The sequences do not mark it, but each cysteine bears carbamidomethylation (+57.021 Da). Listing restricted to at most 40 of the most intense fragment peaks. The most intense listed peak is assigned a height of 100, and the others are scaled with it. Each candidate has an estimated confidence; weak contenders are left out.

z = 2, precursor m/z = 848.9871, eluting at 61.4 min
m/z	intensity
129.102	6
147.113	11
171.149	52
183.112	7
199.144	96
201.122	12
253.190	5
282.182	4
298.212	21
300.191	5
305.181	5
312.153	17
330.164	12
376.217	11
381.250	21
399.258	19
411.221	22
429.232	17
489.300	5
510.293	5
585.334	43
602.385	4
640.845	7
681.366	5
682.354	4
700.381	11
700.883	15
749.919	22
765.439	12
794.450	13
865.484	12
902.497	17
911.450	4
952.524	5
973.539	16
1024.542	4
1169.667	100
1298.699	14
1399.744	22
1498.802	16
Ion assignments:
147.113	y1
305.181	y3
376.217	y4
489.300	y5
602.385	y6
765.439	y7
902.497	y8
973.539	y9
1169.667	y11
585.334	y11^2+
1298.699	y12
1399.744	y13
700.381	y13^2+
1498.802	y14
749.919	y14^2+
199.144	b2
298.212	b3
399.258	b4
129.102	y1-18
201.122	y2-17
640.845	y12-18^2+
381.250	b4-18
510.293	b5-18
171.149	a2
282.182	int(VVT-18)
300.191	int(VVT)
312.153	int(VTE-18)
330.164	int(VTE)
429.232	int(VVTE)
681.366	int(PVAHYL)
700.883	y13^2+ iso1
Candidate: VVVTEPVAHYLLASAK, very high
Formula: C79H129N19O22
Calculated mass: 1695.9560 Da
Explained intensity: 89%
Bond coverage: 12 of 15
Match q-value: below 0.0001
Source protein: Metal ABC transporter periplasmic protein (RAM_44635, A0A9R0UDR5)
Location: 195-210
Species: Amycolatopsis mediterranei
Order taken from the database: P6-V7, S14-A15

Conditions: Material from Amycolatopsis mediterranei S699 was analysed. Recorded for this sample: material: cells. The protease used was trypsin. Instrument = Q Exactive.